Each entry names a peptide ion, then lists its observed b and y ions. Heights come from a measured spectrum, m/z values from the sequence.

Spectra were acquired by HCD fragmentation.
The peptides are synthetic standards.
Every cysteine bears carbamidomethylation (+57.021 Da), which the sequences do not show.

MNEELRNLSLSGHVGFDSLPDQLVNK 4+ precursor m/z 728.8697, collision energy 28
147.113 ... 10 [y1]
246.091 ... 6 [b2]
261.156 ... 12 [y2]
360.224 ... 8 [y3]
375.133 ... 2 [b3]
407.227 ... 83 [y7^2]
444.206 ... 3 [b7^2]
463.769 ... 3 [y8^2]
473.308 ... 5 [y4]
544.264 ... 2 [b9^2]
601.367 ... 12 [y5]
638.333 ... 2 [y11^2]
644.322 ... 6 [b11^2]
662.983 ... 1 [b18^3]
666.843 ... 2 [y12^2]
716.394 ... 16 [y6]
741.362 ... 11 [b13^2]
773.361 ... 2 [b6]
784.907 ... 2 [y14^2]
790.896 ... 13 [b14^2]
803.768 ... 1 [y22^3]
813.446 ... 100 [y7]
856.934 ... 2 [y16^2]
887.404 ... 4 [b7]
889.796 ... 5 [y24^3]
892.941 ... 6 [b16^2]
913.476 ... 4 [y17^2]
926.531 ... 2 [y8]
927.810 ... 8 [y25^3]
950.455 ... 23 [b17^2]
993.971 ... 45 [b18^2]
1000.488 ... 6 [b8]
1013.534 ... 2 [y19^2]
1050.513 ... 11 [b19^2]
1087.520 ... 2 [b9]
1128.589 ... 2 [y10]
1156.552 ... 2 [b21^2]
1200.604 ... 3 [b10]
1287.636 ... 2 [b11]
1332.679 ... 4 [y12]
1344.658 ... 2 [b12]
1481.717 ... 2 [b13]

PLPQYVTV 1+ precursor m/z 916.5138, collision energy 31
211.144 ... 25 [b2]
219.134 ... 20 [y2]
308.197 ... 7 [b3]
436.255 ... 30 [b4]
481.266 ... 7 [y4]
599.319 ... 45 [b5]
609.324 ... 4 [y5]
698.387 ... 31 [b6]
706.377 ... 100 [y6]
799.435 ... 8 [b7]
819.461 ... 6 [y7]

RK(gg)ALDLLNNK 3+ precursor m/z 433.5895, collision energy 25
147.113 ... 4 [y1]
200.127 ... 1 [b2^2]
235.645 ... 5 [b3^2]
244.645 ... 4 [y4^2]
261.156 ... 11 [y2]
292.187 ... 14 [b4^2]
301.187 ... 14 [y5^2]
349.701 ... 20 [b5^2]
358.701 ... 3 [y6^2]
375.199 ... 51 [y3]
399.246 ... 4 [b2]
406.243 ... 14 [b6^2]
415.243 ... 3 [y7^2]
462.785 ... 2 [b7^2]
470.283 ... 22 [b3]
488.283 ... 100 [y4]
583.367 ... 23 [b4]
601.367 ... 49 [y5]
698.394 ... 57 [b5]
716.394 ... 64 [y6]
811.478 ... 20 [b6]
829.478 ... 4 [y7]
924.562 ... 2 [b7]

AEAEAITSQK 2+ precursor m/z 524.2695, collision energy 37
147.113 ... 8 [y1]
201.087 ... 100 [b2]
272.124 ... 39 [b3]
275.171 ... 11 [y2]
362.203 ... 33 [y3]
401.167 ... 4 [b4]
463.251 ... 51 [y4]
472.204 ... 2 [b5]
576.335 ... 21 [y5]
647.372 ... 37 [y6]
776.415 ... 16 [y7]
847.452 ... 38 [y8]
976.495 ... 3 [y9]

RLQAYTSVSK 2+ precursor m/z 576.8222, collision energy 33
147.113 ... 39 [y1]
234.145 ... 100 [y2]
316.679 ... 3 [b5^2]
333.213 ... 8 [y3]
367.203 ... 4 [b6^2]
398.251 ... 5 [b3]
420.245 ... 8 [y4]
469.288 ... 17 [b4]
503.769 ... 5 [b9^2]
521.293 ... 8 [y5]
632.352 ... 19 [b5]
684.356 ... 2 [y6]
733.399 ... 25 [b6]
755.393 ... 2 [y7]
820.431 ... 78 [b7]
919.500 ... 75 [b8]
1006.532 ... 40 [b9]

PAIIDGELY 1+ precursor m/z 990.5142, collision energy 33
169.097 ... 66 [b2]
282.181 ... 100 [b3]
295.165 ... 4 [y2]
395.265 ... 18 [b4]
510.292 ... 29 [b5]
567.314 ... 4 [b6]
696.356 ... 37 [b7]
709.340 ... 3 [y6]
809.440 ... 9 [b8]

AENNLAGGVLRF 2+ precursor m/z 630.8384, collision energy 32
166.086 ... 5 [y1]
201.087 ... 9 [b2]
315.130 ... 5 [b3]
322.187 ... 5 [y2]
429.173 ... 8 [b4]
435.271 ... 5 [y3]
534.340 ... 2 [y4]
542.257 ... 11 [b5]
591.361 ... 9 [y5]
613.294 ... 2 [b6]
648.383 ... 64 [y6]
719.420 ... 100 [y7]
832.504 ... 20 [y8]
946.547 ... 12 [y9]
1060.590 ... 11 [y10]